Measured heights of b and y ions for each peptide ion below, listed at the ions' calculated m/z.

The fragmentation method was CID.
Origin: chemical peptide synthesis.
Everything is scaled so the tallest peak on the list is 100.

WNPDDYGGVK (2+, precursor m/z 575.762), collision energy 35
mz=301.130 int=26 "b2"
mz=360.224 int=2 "y4"
mz=425.701 int=5 "y8++"
mz=523.287 int=4 "y5"
mz=628.236 int=2 "b5"
mz=638.314 int=1 "y6"
mz=753.341 int=1 "y7"
mz=850.394 int=100 "y8"

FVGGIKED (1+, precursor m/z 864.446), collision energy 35
mz=361.187 int=11 "b4"
mz=391.182 int=54 "y3"
mz=474.271 int=48 "b5"
mz=504.266 int=9 "y4"
mz=561.288 int=9 "y5"
mz=602.366 int=26 "b6"
mz=618.309 int=76 "y6"
mz=717.378 int=10 "y7"
mz=731.409 int=100 "b7"

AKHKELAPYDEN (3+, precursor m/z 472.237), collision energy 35
mz=262.103 int=1 "y2"
mz=354.214 int=2 "b6++"
mz=377.130 int=1 "y3"
mz=389.732 int=12 "b7++"
mz=438.259 int=2 "b8++"
mz=519.790 int=11 "b9++"
mz=577.304 int=27 "b10++"
mz=637.246 int=3 "y5"
mz=641.825 int=100 "b11++"

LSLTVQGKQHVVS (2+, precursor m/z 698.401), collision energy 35
mz=314.207 int=1 "b3"
mz=415.255 int=4 "b4"
mz=441.246 int=3 "y4"
mz=478.282 int=7 "b9++"
mz=491.277 int=1 "y9++"
mz=514.324 int=6 "b5"
mz=541.801 int=3 "y10++"
mz=546.812 int=48 "b10++"
mz=569.304 int=2 "y5"
mz=596.346 int=83 "b11++"
mz=598.343 int=6 "y11++"
mz=641.859 int=2 "y12++"
mz=642.382 int=7 "b6"
mz=645.880 int=100 "b12++"
mz=754.421 int=15 "y7"
mz=827.499 int=2 "b8"
mz=882.479 int=8 "y8"
mz=955.557 int=5 "b9"
mz=981.548 int=6 "y9"
mz=1082.595 int=3 "y10"
mz=1092.616 int=5 "b10"
mz=1191.684 int=1 "b11"

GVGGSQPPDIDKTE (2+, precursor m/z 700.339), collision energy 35
mz=249.108 int=3 "y2"
mz=358.172 int=2 "b5"
mz=377.203 int=4 "y3"
mz=457.727 int=2 "y8++"
mz=486.231 int=13 "b6"
mz=492.230 int=13 "y4"
mz=565.272 int=2 "y10++"
mz=576.288 int=1 "b12++"
mz=583.283 int=3 "b7"
mz=593.783 int=4 "y11++"
mz=605.314 int=9 "y5"
mz=622.294 int=25 "y12++"
mz=626.812 int=16 "b13++"
mz=671.828 int=2 "y13++"
mz=680.336 int=2 "b8"
mz=720.341 int=2 "y6"
mz=795.363 int=4 "b9"
mz=817.394 int=7 "y7"
mz=908.447 int=12 "b10"
mz=914.447 int=100 "y8"
mz=1023.474 int=5 "b11"
mz=1042.505 int=2 "y9"
mz=1129.537 int=2 "y10"
mz=1151.569 int=9 "b12"
mz=1243.580 int=4 "y12"

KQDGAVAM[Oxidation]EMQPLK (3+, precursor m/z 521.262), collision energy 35
mz=147.113 int=2 "y1"
mz=186.598 int=2 "b3++"
mz=243.158 int=4 "y4++"
mz=257.161 int=2 "b2"
mz=260.197 int=5 "y2"
mz=300.161 int=3 "b6++"
mz=308.678 int=4 "y5++"
mz=335.680 int=9 "b7++"
mz=357.250 int=69 "y3"
mz=372.188 int=4 "b3"
mz=373.199 int=4 "y6++"
mz=409.197 int=23 "b8++"
mz=429.209 int=13 "b4"
mz=446.717 int=46 "y7++"
mz=473.719 int=35 "b9++"
mz=482.236 int=41 "y8++"
mz=485.308 int=34 "y4"
mz=500.246 int=33 "b5"
mz=531.770 int=7 "y9++"
mz=539.239 int=22 "b10++"
mz=567.288 int=3 "y10++"
mz=595.799 int=7 "y11++"
mz=599.315 int=41 "b6"
mz=603.268 int=95 "b11++"
mz=616.349 int=24 "y5"
mz=651.794 int=6 "b12++"
mz=653.312 int=5 "y12++"
mz=670.352 int=25 "b7"
mz=708.336 int=100 "b13++"
mz=717.342 int=9 "y13++"
mz=745.391 int=33 "y6"
mz=817.387 int=5 "b8"
mz=892.427 int=12 "y7"
mz=946.430 int=3 "b9"
mz=963.464 int=3 "y8"
mz=1077.470 int=4 "b10"

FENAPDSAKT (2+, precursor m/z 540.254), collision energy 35
mz=248.160 int=8 "y2"
mz=277.118 int=49 "b2"
mz=319.198 int=2 "y3"
mz=391.161 int=20 "b3"
mz=402.198 int=2 "y8++"
mz=406.230 int=9 "y4"
mz=462.198 int=44 "b4"
mz=466.720 int=2 "y9++"
mz=480.725 int=12 "b9++"
mz=521.257 int=3 "y5"
mz=618.309 int=92 "y6"
mz=674.278 int=4 "b6"
mz=689.346 int=26 "y7"
mz=761.310 int=2 "b7"
mz=803.389 int=100 "y8"
mz=832.347 int=16 "b8"
mz=932.432 int=4 "y9"
mz=960.442 int=7 "b9"

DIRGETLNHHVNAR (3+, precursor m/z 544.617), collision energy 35
mz=298.667 int=61 "y5++"
mz=360.199 int=28 "y3"
mz=367.196 int=33 "y6++"
mz=424.218 int=11 "y7++"
mz=459.267 int=100 "y4"
mz=480.760 int=6 "y8++"
mz=518.762 int=33 "b9++"
mz=531.284 int=28 "y9++"
mz=571.283 int=17 "b5"
mz=587.292 int=39 "b10++"
mz=596.326 int=100 "y5"
mz=624.316 int=11 "y11++"
mz=636.826 int=11 "b11++"
mz=672.331 int=11 "b6"
mz=693.847 int=17 "b12++"
mz=729.366 int=11 "b13++"
mz=733.385 int=17 "y6"
mz=785.415 int=17 "b7"
mz=899.458 int=44 "b8"
mz=1036.517 int=22 "b9"

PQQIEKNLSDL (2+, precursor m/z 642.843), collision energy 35
mz=226.119 int=17 "b2"
mz=247.129 int=5 "y2"
mz=334.161 int=6 "y3"
mz=354.177 int=22 "b3"
mz=419.725 int=2 "b7++"
mz=447.245 int=3 "y4"
mz=466.258 int=2 "y8++"
mz=467.261 int=23 "b4"
mz=476.267 int=6 "b8++"
mz=519.783 int=15 "b9++"
mz=530.288 int=3 "y9++"
mz=561.288 int=8 "y5"
mz=577.296 int=100 "b10++"
mz=594.317 int=5 "y10++"
mz=596.304 int=21 "b5"
mz=689.383 int=17 "y6"
mz=724.399 int=10 "b6"
mz=818.425 int=26 "y7"
mz=838.442 int=7 "b7"
mz=931.509 int=24 "y8"
mz=951.526 int=26 "b8"
mz=1038.558 int=12 "b9"
mz=1059.568 int=33 "y9"
mz=1153.585 int=2 "b10"

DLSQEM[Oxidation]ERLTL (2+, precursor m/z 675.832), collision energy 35
mz=229.118 int=3 "b2"
mz=233.150 int=7 "y2"
mz=316.150 int=2 "b3"
mz=346.234 int=2 "y3"
mz=444.209 int=1 "b4"
mz=502.335 int=7 "y4"
mz=503.219 int=9 "b8++"
mz=518.261 int=3 "y8++"
mz=559.761 int=12 "b9++"
mz=561.777 int=34 "y9++"
mz=573.251 int=3 "b5"
mz=610.285 int=100 "b10++"
mz=618.319 int=7 "y10++"
mz=631.377 int=5 "y5"
mz=720.287 int=3 "b6"
mz=778.413 int=5 "y6"
mz=849.329 int=4 "b7"
mz=907.455 int=7 "y7"
mz=1005.431 int=8 "b8"
mz=1035.514 int=3 "y8"
mz=1118.515 int=23 "b9"
mz=1122.546 int=4 "y9"

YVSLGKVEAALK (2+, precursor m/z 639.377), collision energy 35
mz=260.197 int=6 "y2"
mz=263.139 int=11 "b2"
mz=315.695 int=2 "y6++"
mz=324.689 int=1 "b6++"
mz=331.234 int=5 "y3"
mz=350.171 int=7 "b3"
mz=374.224 int=2 "b7++"
mz=379.742 int=2 "y7++"
mz=402.271 int=11 "y4"
mz=408.253 int=7 "y8++"
mz=438.745 int=3 "b8++"
mz=463.255 int=4 "b4"
mz=464.795 int=8 "y9++"
mz=474.263 int=2 "b9++"
mz=508.311 int=100 "y10++"
mz=509.782 int=6 "b10++"
mz=520.277 int=7 "b5"
mz=531.314 int=14 "y5"
mz=557.845 int=23 "y11++"
mz=566.324 int=9 "b11++"
mz=630.382 int=95 "y6"
mz=648.372 int=5 "b6"
mz=747.440 int=7 "b7"
mz=758.477 int=18 "y7"
mz=815.499 int=55 "y8"
mz=876.483 int=12 "b8"
mz=928.583 int=14 "y9"
mz=947.520 int=5 "b9"
mz=1015.615 int=62 "y10"
mz=1018.557 int=15 "b10"
mz=1114.683 int=2 "y11"
mz=1131.641 int=20 "b11"

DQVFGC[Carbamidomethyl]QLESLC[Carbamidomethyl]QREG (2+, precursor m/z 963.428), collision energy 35
mz=343.161 int=12 "b3"
mz=361.183 int=10 "y3"
mz=489.242 int=15 "y4"
mz=490.230 int=7 "b4"
mz=546.261 int=1 "y9++"
mz=547.251 int=4 "b5"
mz=610.290 int=2 "y10++"
mz=649.272 int=84 "y5"
mz=690.306 int=7 "y11++"
mz=707.282 int=5 "b6"
mz=718.816 int=3 "y12++"
mz=762.356 int=28 "y6"
mz=792.351 int=36 "y13++"
mz=835.340 int=10 "b7"
mz=841.885 int=47 "y14++"
mz=849.388 int=100 "y7"
mz=861.390 int=25 "b14++"
mz=905.914 int=44 "y15++"
mz=925.912 int=38 "b15++"
mz=948.424 int=21 "b8"
mz=978.431 int=45 "y8"
mz=1077.467 int=43 "b9"
mz=1091.515 int=27 "y9"
mz=1164.499 int=12 "b10"
mz=1219.574 int=18 "y10"
mz=1277.583 int=26 "b11"
mz=1379.604 int=12 "y11"
mz=1436.626 int=44 "y12"
mz=1437.614 int=28 "b12"
mz=1565.672 int=10 "b13"
mz=1583.694 int=23 "y13"
mz=1682.762 int=2 "y14"